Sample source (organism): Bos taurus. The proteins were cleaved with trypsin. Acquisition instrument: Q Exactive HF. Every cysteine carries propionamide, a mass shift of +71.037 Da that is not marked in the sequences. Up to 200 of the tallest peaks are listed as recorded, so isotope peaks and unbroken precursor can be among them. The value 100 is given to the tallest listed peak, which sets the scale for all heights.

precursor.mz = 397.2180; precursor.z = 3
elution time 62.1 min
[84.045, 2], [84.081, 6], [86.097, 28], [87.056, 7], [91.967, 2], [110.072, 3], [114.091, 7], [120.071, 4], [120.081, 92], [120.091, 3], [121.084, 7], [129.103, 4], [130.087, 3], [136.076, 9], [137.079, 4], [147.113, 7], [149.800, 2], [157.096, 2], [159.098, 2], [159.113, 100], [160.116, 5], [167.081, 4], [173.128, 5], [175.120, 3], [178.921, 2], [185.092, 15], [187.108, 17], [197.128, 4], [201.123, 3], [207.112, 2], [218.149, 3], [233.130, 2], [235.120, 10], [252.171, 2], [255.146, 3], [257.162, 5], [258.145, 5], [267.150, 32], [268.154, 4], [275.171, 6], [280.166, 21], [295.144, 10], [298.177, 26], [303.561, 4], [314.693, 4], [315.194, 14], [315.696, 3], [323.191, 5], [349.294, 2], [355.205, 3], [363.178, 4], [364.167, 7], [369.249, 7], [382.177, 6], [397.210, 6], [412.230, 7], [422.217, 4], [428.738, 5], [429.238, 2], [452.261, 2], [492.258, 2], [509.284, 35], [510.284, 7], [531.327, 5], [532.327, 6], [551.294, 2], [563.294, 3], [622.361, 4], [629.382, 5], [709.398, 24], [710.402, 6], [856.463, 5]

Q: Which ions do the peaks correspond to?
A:
147.113: y1
275.171: y2
412.230: y3
509.284: y4
255.146: y4(2+)
622.361: y5
709.398: y6
355.205: y6(2+)
856.463: y7
428.738: y7(2+)
187.108: b2
129.103: y1-H2O
130.087: y1-NH3
257.162: y2-H2O
258.145: y2-NH3
492.258: y4-NH3
159.113: a2
173.128: internal SL-CO
201.123: internal SL
235.120: internal PH
267.150: internal FF-CO
280.166: internal SLP-H2O
295.144: internal FF
298.177: internal SLP
363.178: internal PHQ
364.167: internal FFS-H2O
382.177: internal FFS
84.045: Imm-Q-NH3
84.081: Imm-K-NH3
86.097: Imm-L/I
110.072: Imm-H
120.081: Imm-F
121.084: Imm-F+i
160.116: a2+i
268.154: internal FF-CO+i
429.238: y7(2+)+i
510.284: y4+i
710.402: y6+i

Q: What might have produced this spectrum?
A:
#1 SVFFSLPHQK (99%)

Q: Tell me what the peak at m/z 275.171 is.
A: The peak at m/z 275.171 comes from y2, that is, the last 2 residues (QK), charge 1+.